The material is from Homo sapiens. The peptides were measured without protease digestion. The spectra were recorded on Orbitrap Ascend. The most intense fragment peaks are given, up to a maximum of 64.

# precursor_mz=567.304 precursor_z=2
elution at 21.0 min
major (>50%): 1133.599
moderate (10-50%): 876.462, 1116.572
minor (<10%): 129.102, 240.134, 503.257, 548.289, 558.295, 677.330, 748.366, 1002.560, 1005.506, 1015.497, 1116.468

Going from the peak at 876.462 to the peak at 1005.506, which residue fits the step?
They sit 129.044 apart, and that matches glutamate (E) (residue mass 129.043).

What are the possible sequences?
  KEKAEIERM - secure, 99%

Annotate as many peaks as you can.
{"precursor": 1133.599, "y7": 876.462, "y8": 1005.506, "y6": 748.366, "b2-H2O": 240.134, "y5": 677.330, "y4": 548.289, "precursor-H2O^2": 558.295, "y8^2": 503.257}

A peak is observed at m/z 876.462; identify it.
m/z 876.462 = y7; the last 7 residues (KAEIERM), charge 1+.

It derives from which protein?
Microfibrillar-associated protein 1 (MFAP1, P55081), residues 299 to 307.

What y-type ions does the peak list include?
y4, y5, y6, y7 and y8.